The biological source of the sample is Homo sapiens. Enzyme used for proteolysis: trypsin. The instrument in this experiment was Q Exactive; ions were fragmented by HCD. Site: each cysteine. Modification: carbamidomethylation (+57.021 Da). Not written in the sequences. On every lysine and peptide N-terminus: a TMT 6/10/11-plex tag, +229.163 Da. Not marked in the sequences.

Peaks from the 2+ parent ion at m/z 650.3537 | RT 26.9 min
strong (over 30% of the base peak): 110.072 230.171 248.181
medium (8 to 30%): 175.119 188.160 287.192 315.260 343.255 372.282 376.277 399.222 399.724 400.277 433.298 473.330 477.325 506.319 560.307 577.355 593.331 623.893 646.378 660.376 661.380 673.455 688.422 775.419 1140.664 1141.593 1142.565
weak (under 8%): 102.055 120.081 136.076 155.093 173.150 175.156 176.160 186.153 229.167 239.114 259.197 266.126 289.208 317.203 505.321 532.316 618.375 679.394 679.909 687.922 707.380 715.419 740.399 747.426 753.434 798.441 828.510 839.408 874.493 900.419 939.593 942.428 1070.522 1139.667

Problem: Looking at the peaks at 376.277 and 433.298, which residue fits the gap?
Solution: Gap of 57.021 observed, consistent with residue mass 57.021 for glycine (G).

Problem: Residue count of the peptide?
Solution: A total of 7 residues.

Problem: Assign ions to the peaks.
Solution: 376.277 y1 | 433.298 y2 | 593.331 y3 | 740.399 y4 | 287.192 b1 | 400.277 b2 | 560.307 b3 | 707.380 b4 | 259.197 a1 | 372.282 a2 | 532.316 a3 | 120.081 F immonium | 230.171 cleaved tag

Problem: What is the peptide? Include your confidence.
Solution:
* GLCFCGK, 0.99

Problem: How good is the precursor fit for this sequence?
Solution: That is an error of +3.7 ppm, since the calculated m/z is 650.3513.

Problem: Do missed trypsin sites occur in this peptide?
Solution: Missed cleavages: none.